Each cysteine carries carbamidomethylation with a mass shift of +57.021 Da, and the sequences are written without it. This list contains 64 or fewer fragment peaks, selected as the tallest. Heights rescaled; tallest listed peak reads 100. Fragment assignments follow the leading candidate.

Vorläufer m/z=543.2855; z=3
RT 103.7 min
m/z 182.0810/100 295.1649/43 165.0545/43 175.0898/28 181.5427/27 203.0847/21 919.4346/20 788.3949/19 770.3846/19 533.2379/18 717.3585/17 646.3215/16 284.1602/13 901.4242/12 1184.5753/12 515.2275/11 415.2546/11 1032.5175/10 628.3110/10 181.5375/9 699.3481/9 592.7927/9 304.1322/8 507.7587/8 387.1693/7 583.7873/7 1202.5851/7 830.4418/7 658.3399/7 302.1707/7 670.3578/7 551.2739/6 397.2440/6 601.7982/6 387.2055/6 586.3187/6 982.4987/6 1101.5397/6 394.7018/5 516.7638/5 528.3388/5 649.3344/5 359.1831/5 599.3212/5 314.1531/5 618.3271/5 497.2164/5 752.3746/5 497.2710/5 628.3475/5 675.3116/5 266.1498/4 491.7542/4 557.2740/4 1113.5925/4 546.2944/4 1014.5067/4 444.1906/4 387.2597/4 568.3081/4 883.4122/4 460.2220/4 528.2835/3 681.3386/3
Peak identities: 182.0810 y1; 295.1649 y2; 203.0847 b2; 304.1322 b3; 533.2379 b6; 646.3215 b7; 717.3585 b8; 788.3949 b9; 919.4346 b10; 1032.5175 b11; 387.1693 b4-H2O; 444.1906 b5-H2O; 515.2275 b6-H2O; 628.3110 b7-H2O; 699.3481 b8-H2O; 770.3846 b9-H2O; 901.4242 b10-H2O; 1014.5067 b11-H2O; 1101.5397 b12-H2O; 1202.5851 b13-H2O; 175.0898 a2; 618.3271 a7; 284.1602 int. LST-H2O; 302.1707 int. LST; 387.2055 int. IAAM; 415.2546 int. LSTI
Peptide: AMTTGAIAAMLSTILY [very high, 99%]
Molecular formula: C72H122N16O22S2; Calculated monoisotopic mass: 1626.8361 Da; Error: -0.9 ppm; Share of listed intensity explained: 62%; Protein match: Proteasome subunit beta type-1 (PSMB1, P20618); Protein's organism: Homo sapiens; Specificity: one end was not made by the enzyme; Order taken from the database: A1-M2, T4-A6, S12-I14

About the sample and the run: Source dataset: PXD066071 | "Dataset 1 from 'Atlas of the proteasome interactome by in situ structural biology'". Derived from Homo sapiens. Conditions of this sample: treatment: in situ SDA crosslinking with UV; fraction: SEC fraction 7. Proteins were cut into peptides with trypsin. Acquisition was done on Orbitrap Eclipse.